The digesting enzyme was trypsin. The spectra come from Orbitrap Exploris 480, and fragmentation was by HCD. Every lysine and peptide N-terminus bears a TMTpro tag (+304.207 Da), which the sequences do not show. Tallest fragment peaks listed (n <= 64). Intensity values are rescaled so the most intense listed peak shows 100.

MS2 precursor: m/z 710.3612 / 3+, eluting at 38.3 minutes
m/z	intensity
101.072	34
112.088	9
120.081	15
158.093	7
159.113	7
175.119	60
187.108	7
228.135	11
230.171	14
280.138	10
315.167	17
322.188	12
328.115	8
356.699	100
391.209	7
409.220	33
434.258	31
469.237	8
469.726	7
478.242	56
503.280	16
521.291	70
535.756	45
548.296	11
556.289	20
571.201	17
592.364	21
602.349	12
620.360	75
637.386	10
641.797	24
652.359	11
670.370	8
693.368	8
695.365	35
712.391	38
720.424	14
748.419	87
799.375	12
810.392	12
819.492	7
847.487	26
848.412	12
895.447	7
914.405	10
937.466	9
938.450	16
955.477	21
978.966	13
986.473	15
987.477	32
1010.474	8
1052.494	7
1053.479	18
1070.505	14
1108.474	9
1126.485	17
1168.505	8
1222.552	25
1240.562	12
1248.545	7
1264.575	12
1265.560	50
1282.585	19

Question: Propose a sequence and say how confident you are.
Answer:
* ESVQVPDDQDFRSFR: 99%

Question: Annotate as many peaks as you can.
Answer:
imm. Q 101.072
imm. R-NH3 112.088
imm. F 120.081
y1-NH3+ 158.093
int(SV-CO) 159.113
y1+ 175.119
int(SV) 187.108
int(VQ) 228.135
int(SVQ) 315.167
y2+ 322.188
int(PDD) 328.115
y5++ 356.699
y3-H2O+ 391.209
y3+ 409.220
b1+ 434.258
y7-H2O++ 469.237
y7-NH3++ 469.726
y7++ 478.242
b2-H2O+ 503.280
b2+ 521.291
y8++ 535.756
y4-NH3+ 548.296
int(PDDQD) 571.201
a3+ 592.364
b3-H2O+ 602.349
b3+ 620.360
y10++ 641.797
y5-NH3+ 695.365
y5+ 712.391
a4+ 720.424
b4+ 748.419
y6-NH3+ 810.392
a5+ 819.492
b5+ 847.487
y14++ 848.412
b13-H2O++ 895.447
y7-H2O+ 937.466
y7-NH3+ 938.450
y7+ 955.477
y8-H2O+ 1052.494
y8-NH3+ 1053.479
y8+ 1070.505
y9-NH3+ 1168.505
y10-H2O+ 1264.575
y10-NH3+ 1265.560
y10+ 1282.585

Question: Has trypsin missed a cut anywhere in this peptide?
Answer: Cleavage was missed after R12, for a total of 1.

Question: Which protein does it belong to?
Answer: START domain-containing protein 10 (Stard10, Q9JMD3), residues 20 to 34.